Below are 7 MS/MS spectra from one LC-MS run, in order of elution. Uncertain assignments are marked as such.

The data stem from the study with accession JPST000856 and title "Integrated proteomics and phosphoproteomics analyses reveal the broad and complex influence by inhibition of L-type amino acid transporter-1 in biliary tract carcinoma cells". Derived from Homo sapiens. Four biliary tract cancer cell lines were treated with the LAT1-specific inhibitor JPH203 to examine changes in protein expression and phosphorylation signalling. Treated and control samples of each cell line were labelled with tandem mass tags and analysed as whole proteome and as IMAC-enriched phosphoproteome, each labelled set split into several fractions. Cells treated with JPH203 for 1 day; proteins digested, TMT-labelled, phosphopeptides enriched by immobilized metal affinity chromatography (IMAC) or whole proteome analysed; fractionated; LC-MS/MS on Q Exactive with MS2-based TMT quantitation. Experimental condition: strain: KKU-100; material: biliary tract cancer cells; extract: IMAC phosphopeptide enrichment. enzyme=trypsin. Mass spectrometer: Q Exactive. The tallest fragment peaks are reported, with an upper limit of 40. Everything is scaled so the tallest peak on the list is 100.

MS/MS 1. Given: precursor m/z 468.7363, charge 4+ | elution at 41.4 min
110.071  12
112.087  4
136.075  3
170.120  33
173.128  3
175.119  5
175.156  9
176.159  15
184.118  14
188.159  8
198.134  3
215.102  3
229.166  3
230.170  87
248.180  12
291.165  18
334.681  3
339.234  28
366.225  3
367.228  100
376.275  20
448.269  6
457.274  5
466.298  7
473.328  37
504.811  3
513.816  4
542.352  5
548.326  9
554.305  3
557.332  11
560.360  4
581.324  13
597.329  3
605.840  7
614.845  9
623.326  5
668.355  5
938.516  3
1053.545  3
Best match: [TMT6plex]-HVDSLS[Phospho]QRS[Phospho]PK[TMT6plex] (confidence 45%); [TMT6plex]-HVDS[Phospho]LS[Phospho]QRSPK[TMT6plex] (confidence 30%); [TMT6plex]-HVDS[Phospho]LSQRS[Phospho]PK[TMT6plex] (confidence 20%)
The doubt is over which residue is modified.
Peak identities, taking the likeliest candidate:
  376.28 y1
  473.33 y2
  367.23 b1
  184.12 b1++
  466.30 b2
  581.32 b3
  291.17 b3++
  668.36 b4
  334.68 b4++
  542.35 y3-H3PO4
  339.23 a1
  215.10 int VD
  110.07 imm H
  112.09 imm R-NH3
  230.17 whole tag

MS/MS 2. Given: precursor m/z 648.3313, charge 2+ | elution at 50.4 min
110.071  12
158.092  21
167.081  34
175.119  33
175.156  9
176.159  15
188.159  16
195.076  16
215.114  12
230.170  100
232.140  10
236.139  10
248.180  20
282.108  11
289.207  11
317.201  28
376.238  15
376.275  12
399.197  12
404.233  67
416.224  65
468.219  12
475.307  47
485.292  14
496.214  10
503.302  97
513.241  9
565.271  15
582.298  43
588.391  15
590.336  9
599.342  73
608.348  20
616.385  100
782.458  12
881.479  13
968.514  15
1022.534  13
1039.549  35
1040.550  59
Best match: [TMT6plex]-SSVLPS[Phospho]PSGR (confidence 99%)
Peak identities:
  175.12 y1
  232.14 y2
  416.22 y4
  317.20 b1
  404.23 b2
  503.30 b3
  616.39 b4
  158.09 y1-NH3
  215.11 y2-NH3
  399.20 y4-NH3
  582.30 y6-H3PO4
  881.48 y9-H3PO4
  485.29 b3-H2O
  782.46 b6-H3PO4
  289.21 a1
  376.24 a2
  475.31 a3
  588.39 a4
  599.34 precursor-H3PO4++
  230.17 whole tag

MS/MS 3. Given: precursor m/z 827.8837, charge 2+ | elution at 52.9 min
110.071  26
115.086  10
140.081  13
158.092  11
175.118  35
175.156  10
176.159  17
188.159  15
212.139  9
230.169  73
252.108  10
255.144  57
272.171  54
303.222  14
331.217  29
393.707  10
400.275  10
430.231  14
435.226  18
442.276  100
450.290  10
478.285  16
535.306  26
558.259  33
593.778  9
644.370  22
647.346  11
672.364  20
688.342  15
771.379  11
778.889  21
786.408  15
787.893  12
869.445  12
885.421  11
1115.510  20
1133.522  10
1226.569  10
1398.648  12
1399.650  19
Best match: [TMT6plex]-TFGHNT[Phospho]MDAVPR (confidence 99%)
Peak identities:
  175.12 y1
  272.17 y2
  442.28 y4
  688.34 y6
  331.22 b1
  478.29 b2
  535.31 b3
  672.36 b4
  786.41 b5
  158.09 y1-NH3
  255.14 y2-NH3
  771.38 y7-H3PO4
  885.42 y8-H3PO4
  1226.57 y11-H3PO4
  869.45 b6-H3PO4
  435.23 b6-H3PO4++
  1115.51 b8-H3PO4
  558.26 b8-H3PO4++
  593.78 b9-H3PO4++
  303.22 a1
  450.29 a2
  644.37 a4
  778.89 precursor-H3PO4++
  252.11 int HN
  110.07 imm H
  230.17 whole tag

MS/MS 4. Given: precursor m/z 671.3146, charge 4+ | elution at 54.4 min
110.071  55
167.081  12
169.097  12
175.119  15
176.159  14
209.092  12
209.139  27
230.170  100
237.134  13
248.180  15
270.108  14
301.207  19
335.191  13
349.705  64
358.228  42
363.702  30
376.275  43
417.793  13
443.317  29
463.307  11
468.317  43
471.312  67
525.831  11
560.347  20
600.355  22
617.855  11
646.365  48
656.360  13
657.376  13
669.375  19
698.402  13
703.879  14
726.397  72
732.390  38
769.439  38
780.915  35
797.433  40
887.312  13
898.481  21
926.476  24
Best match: [TMT6plex]-AGLES[Phospho]GAEPGDGDS[Phospho]DTTK[TMT6plex]K[TMT6plex] (confidence 90%)
Peak identities:
  376.28 y1
  417.79 y3++
  468.32 y4++
  525.83 y5++
  301.21 b1
  358.23 b2
  471.31 b3
  600.36 b4
  560.35 y6-H3PO4++
  617.86 y7-H3PO4++
  646.37 y8-H3PO4++
  703.88 y9-H3PO4++
  732.39 y10-H3PO4++
  780.92 y11-H3PO4++
  669.38 b5-H3PO4
  726.40 b6-H3PO4
  797.43 b7-H3PO4
  926.48 b8-H3PO4
  443.32 a3
  270.11 int PGD
  230.17 whole tag

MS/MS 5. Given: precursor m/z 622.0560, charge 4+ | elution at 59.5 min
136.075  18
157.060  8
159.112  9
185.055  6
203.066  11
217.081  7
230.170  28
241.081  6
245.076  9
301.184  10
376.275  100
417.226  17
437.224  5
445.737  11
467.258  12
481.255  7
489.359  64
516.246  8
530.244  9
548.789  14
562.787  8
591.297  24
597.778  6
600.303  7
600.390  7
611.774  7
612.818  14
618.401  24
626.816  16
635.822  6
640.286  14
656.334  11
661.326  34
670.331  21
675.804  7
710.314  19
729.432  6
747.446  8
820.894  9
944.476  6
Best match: [TMT6plex]-SQRYS[Phospho]GAYGASVSDEELK[TMT6plex] (confidence 90%); [TMT6plex]-S[Phospho]QRYSGAYGASVSDEELK[TMT6plex] (confidence 10%)
The doubt is over which residue is modified.
Peak identities, taking the likeliest candidate:
  376.28 y1
  489.36 y2
  618.40 y3
  747.45 y4
  301.18 b3++
  530.24 b7++
  611.77 b8++
  640.29 b9++
  675.80 b10++
  600.39 y3-H2O
  729.43 y4-H2O
  417.23 b5-H3PO4++
  445.74 b6-H3PO4++
  481.26 b7-H3PO4++
  562.79 b8-H3PO4++
  591.30 b9-H3PO4++
  626.82 b10-H3PO4++
  670.33 b11-H3PO4++
  710.31 b11-H2O++
  820.89 b14-H3PO4++
  185.06 int SD-H2O
  203.07 int SD
  217.08 int DE-CO
  245.08 int DE
  136.08 imm Y
  230.17 whole tag

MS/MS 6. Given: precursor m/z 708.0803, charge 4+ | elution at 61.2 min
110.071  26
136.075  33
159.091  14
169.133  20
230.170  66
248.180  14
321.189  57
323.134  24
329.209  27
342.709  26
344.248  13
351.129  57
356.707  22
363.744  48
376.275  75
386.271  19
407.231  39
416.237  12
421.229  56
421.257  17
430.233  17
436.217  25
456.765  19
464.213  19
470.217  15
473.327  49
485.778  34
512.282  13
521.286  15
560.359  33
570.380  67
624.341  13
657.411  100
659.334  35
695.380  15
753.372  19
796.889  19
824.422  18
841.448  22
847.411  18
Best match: [TMT6plex]-RWS[Phospho]AEVTSSTYS[Phospho]DEDRPPK[TMT6plex] (confidence 65%); [TMT6plex]-RWS[Phospho]AEVTSST[Phospho]YSDEDRPPK[TMT6plex] (confidence 15%); [TMT6plex]-RWS[Phospho]AEVTSS[Phospho]TYSDEDRPPK[TMT6plex] (confidence 10%)
The doubt is over which residue is modified.
Peak identities, taking the likeliest candidate:
  376.28 y1
  473.33 y2
  570.38 y3
  363.74 y4++
  421.26 y5++
  485.78 y6++
  386.27 b1
  470.22 b5++
  659.33 y9-H3PO4++
  753.37 y11-H3PO4++
  796.89 y12-H3PO4++
  847.41 y13-H3PO4++
  321.19 b3-H3PO4++
  356.71 b4-H3PO4++
  841.45 b5-H3PO4
  421.23 b5-H3PO4++
  521.29 b7-H3PO4++
  136.08 imm Y
  159.09 imm W
  230.17 whole tag

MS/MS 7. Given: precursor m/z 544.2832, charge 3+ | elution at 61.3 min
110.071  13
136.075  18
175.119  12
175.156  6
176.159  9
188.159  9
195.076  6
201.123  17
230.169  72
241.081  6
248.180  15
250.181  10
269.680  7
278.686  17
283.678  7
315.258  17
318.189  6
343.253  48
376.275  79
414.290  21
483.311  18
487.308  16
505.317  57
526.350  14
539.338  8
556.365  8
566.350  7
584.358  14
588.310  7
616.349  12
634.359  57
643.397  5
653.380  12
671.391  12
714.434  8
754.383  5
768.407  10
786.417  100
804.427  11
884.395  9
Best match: [TMT6plex]-LAS[Phospho]TSDIEEK[TMT6plex] (confidence 80%); [TMT6plex]-LAST[Phospho]SDIEEK[TMT6plex] (confidence 10%); [TMT6plex]-LASTS[Phospho]DIEEK[TMT6plex] (confidence 5%)
The doubt is over which residue is modified.
Peak identities, taking the likeliest candidate:
  376.28 y1
  505.32 y2
  634.36 y3
  343.25 b1
  414.29 b2
  884.40 b6
  487.31 y2-H2O
  616.35 y3-H2O
  483.31 b3-H3PO4
  584.36 b4-H3PO4
  671.39 b5-H3PO4
  786.42 b6-H3PO4
  315.26 a1
  230.17 whole tag